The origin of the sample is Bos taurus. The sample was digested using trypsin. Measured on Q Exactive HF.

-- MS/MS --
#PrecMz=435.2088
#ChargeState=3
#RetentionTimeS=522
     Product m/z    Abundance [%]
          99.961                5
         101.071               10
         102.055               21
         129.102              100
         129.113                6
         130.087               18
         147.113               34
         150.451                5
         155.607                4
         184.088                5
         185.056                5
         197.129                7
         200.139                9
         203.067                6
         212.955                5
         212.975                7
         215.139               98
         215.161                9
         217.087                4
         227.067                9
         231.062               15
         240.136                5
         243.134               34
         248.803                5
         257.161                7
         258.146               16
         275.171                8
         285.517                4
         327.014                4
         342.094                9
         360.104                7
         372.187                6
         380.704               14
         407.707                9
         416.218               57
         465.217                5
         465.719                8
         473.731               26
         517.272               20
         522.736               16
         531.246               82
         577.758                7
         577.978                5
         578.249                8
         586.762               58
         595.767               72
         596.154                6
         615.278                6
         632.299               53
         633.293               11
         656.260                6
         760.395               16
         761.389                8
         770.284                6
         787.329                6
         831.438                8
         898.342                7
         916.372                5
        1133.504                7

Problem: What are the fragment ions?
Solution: 147.113 -> y1 | 275.171 -> y2 | 517.272 -> y4 | 632.299 -> y5 | 760.395 -> y6 | 380.704 -> y6++ | 831.438 -> y7 | 416.218 -> y7++ | 473.731 -> y8++ | 531.246 -> y9++ | 595.767 -> y10++ | 243.134 -> b2 | 129.102 -> y1-H2O | 130.087 -> y1-NH3 | 257.161 -> y2-H2O | 258.146 -> y2-NH3 | 615.278 -> y5-NH3 | 372.187 -> y6-NH3++ | 407.707 -> y7-NH3++ | 465.217 -> y8-NH3++ | 522.736 -> y9-NH3++ | 586.762 -> y10-H2O++ | 215.139 -> a2 | 200.139 -> int. AK | 203.067 -> int. DD-CO | 231.062 -> int. DD | 342.094 -> int. EDD-H2O | 360.104 -> int. EDD | 101.071 -> imm Q | 102.055 -> imm E

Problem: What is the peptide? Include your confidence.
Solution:
1) LEDDAKDNQQK	confident

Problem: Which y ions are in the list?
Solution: y1, y2, y4, y5, y6, y7, y8, y9 and y10.

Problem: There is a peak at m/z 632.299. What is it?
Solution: What appears at m/z 632.299 is y5, namely the last 5 residues (DNQQK), charge 1+.